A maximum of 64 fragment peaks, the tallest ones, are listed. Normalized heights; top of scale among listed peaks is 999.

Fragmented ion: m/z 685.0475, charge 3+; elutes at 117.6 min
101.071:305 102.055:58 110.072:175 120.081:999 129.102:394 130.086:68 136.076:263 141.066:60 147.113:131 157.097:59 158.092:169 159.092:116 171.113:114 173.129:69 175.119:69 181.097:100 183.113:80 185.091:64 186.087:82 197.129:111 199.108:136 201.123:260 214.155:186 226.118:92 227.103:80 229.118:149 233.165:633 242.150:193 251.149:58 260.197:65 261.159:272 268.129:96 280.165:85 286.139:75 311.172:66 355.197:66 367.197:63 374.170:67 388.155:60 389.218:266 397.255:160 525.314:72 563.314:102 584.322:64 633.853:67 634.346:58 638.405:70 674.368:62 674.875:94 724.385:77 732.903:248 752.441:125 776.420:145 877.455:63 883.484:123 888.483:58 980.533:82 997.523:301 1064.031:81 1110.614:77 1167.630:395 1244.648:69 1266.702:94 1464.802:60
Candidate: FLQISPTVGINMNLQHLK [0.99]
Formula: C93H153N25O25S
Calculated mass: 2052.1190 Da
Bond coverage: 15 of 17
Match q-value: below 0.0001
Interpreted peaks:
101.071 305 Q immonium
102.055 58 ?
110.072 175 H immonium
120.081 999 F immonium
129.102 394 y(1)-H2O
130.086 68 y(1)-NH3
136.076 263 ?
141.066 60 ?
147.113 131 y(1)
157.097 59 int VG
158.092 169 ?
159.092 116 ?
171.113 114 int GI
173.129 69 int IS-CO
175.119 69 ?
181.097 100 int PT-H2O
183.113 80 int IS-H2O
185.091 64 int SP
186.087 82 ?
197.129 111 ?
199.108 136 int PT
201.123 260 int IS
214.155 186 int LQ-CO
226.118 92 ?
227.103 80 ?
229.118 149 ?
233.165 633 a(2)
242.150 193 int LQ
251.149 58 int HL
260.197 65 y(2)
261.159 272 b(2)
268.129 96 int SPT-H2O
280.165 85 ?
286.139 75 int SPT
311.172 66 ?
355.197 66 int PTVG
367.197 63 ?
374.170 67 ?
388.155 60 ?
389.218 266 b(3)
397.255 160 y(3)
525.314 72 y(4)
563.314 102 ?
584.322 64 y(10)++
633.853 67 y(11)++
634.346 58 ?
638.405 70 y(5)
674.368 62 ?
674.875 94 ?
724.385 77 y(13)-NH3++
732.903 248 y(13)++
752.441 125 y(6)
776.420 145 y(14)++
877.455 63 ?
883.484 123 y(7)
888.483 58 ?
980.533 82 ?
997.523 301 y(8)
1064.031 81 ?
1110.614 77 y(9)
1167.630 395 y(10)
1244.648 69 ?
1266.702 94 y(11)
1464.802 60 y(13)

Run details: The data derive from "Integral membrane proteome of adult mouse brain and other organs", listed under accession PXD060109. The sample is from Mus musculus. Label-free quantitative proteomics of integral membrane fractions from brain and other organs of adult wild-type mice, used to compare the abundance of calcium transport systems (PMCA, NCX, SERCA) across tissues. There is one run per tissue. Sample conditions: genotype: wild type; material: kidney; extract: integral membrane fraction (carbonate-extracted); time: adult. The proteins had been digested by trypsin.